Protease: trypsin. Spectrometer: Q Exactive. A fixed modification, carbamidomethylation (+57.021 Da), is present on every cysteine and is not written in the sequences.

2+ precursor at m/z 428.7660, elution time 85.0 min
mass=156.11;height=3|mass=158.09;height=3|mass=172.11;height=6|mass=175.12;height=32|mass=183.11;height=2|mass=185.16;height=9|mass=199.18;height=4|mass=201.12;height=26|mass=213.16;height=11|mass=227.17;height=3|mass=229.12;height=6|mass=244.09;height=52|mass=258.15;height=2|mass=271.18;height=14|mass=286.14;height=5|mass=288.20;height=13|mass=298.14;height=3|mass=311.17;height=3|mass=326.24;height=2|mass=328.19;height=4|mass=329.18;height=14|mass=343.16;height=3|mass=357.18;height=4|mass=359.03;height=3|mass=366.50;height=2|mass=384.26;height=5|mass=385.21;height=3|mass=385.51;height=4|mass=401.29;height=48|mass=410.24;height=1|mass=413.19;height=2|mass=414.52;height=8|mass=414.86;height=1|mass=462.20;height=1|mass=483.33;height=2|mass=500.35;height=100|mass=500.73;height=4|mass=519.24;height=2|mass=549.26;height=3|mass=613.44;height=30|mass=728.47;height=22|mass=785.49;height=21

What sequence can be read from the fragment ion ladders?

With a charge of 2+, the precursor at m/z 428.7660 amounts to 855.517 Da as a neutral molecule.

Start at 19.018 (water plus a proton) and follow the y series from the C-terminus:
y1 175.12: +156.10 = R
y2 288.20: +113.08 = L/I
y3 401.29: +113.09 = L/I
y4 500.35: +99.06 = V
y5 613.44: +113.09 = L/I
y6 728.47: +115.03 = D
y7 785.49: +57.02 = G
Spacing between the final y ion and MH+: 71.03 = A

Take a proton (1.007) as the start and read the b series from the N-terminus:
b ion 244.09: +243.08 = maybe D + Q, or E + N, or G + W; order not shown
b ion 357.18: +113.09 = L/I

The match is AGDIVIIR (calculated mass 855.518 Da). Telling L from I takes more than these masses.

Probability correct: 99%
Identified fragments: y4 at 500.35; b3 at 244.09; y3 at 401.29; y1 at 175.12; y5 at 613.44; DI-CO internal at 201.12; y6 at 728.47; y7 at 785.49; a4 at 329.18; y2-NH3 at 271.18; y2 at 288.20; IV internal at 213.16; IV-CO internal at 185.16; DI internal at 229.12; y3-NH3 at 384.26; GDI internal at 286.14; b4 at 357.18; DIV internal at 328.19; II-CO internal at 199.18; II internal at 227.17; GDIV internal at 385.21; y1-NH3 at 158.09; y4-NH3 at 483.33; IVI internal at 326.24